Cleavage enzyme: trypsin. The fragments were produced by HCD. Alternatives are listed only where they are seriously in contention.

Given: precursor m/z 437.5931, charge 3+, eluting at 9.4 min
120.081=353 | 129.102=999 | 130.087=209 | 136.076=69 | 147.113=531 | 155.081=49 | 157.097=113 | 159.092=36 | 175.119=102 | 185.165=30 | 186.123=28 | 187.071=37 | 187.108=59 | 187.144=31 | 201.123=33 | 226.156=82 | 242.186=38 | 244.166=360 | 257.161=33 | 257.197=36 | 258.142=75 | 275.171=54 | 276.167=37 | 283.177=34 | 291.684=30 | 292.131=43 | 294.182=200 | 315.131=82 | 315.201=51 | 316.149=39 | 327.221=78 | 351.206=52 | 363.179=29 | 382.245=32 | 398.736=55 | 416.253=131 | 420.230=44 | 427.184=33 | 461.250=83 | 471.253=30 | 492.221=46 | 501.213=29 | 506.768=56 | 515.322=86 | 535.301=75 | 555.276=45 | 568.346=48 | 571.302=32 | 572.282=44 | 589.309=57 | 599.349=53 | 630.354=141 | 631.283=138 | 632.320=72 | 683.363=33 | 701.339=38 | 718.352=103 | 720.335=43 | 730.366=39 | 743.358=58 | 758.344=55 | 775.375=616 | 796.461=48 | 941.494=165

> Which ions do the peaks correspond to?
  129.102 y1-H2O
  130.087 y1-NH3
  147.113 y1
  226.156 y2-H2O
  242.186 b2
  244.166 y2
  283.177 b5-NH3++
  291.684 b5++
  315.201 y3
  398.736 b7++
  416.253 y4
  427.184 internal-PDVD
  471.253 y9++
  515.322 y5
  535.301 y10++
  599.349 y11++
  630.354 y6
  796.461 b7
  941.494 y9

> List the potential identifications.
LKKPDVDVTAPK - very strong

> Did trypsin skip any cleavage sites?
Yes; the enzyme missed 1, after K2.

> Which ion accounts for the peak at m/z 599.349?
The ion at m/z 599.349 is y11++, corresponding to the last 11 residues (KKPDVDVTAPK), charge 2+.

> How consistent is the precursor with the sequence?
Error -2.3 ppm vs. calculated m/z 437.5941.